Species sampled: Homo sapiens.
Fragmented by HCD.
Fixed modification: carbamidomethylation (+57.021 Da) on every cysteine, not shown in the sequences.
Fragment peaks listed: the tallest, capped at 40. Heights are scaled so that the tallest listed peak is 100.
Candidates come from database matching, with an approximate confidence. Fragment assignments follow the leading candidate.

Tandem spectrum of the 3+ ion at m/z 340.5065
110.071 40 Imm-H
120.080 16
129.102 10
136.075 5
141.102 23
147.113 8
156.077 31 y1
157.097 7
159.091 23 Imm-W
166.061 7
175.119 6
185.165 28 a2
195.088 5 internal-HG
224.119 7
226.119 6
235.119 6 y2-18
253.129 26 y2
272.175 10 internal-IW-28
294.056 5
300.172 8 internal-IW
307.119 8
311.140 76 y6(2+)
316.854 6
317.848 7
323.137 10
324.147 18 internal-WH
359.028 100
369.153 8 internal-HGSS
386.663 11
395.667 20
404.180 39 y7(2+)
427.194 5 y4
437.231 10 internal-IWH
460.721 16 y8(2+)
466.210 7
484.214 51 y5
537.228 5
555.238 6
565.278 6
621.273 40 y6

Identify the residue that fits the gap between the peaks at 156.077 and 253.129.
The gap amounts to 97.052; the matching residue is proline (P) at residue mass 97.053.

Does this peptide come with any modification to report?
No reportable modification.

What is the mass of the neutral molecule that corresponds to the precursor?
The value is 1018.498 Da, the product of (m/z − 1.00728) and 3.

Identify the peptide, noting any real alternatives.
1. VIWHGSSPH (99%)

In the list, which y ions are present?
y1, y2, y4, y5, y6, y7 and y8.

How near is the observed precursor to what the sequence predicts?
Theoretical m/z 340.5068; mass error -0.8 ppm.

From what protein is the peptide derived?
Collagen alpha-1(XV) chain (COL15A1, P39059), residues 1322 to 1330.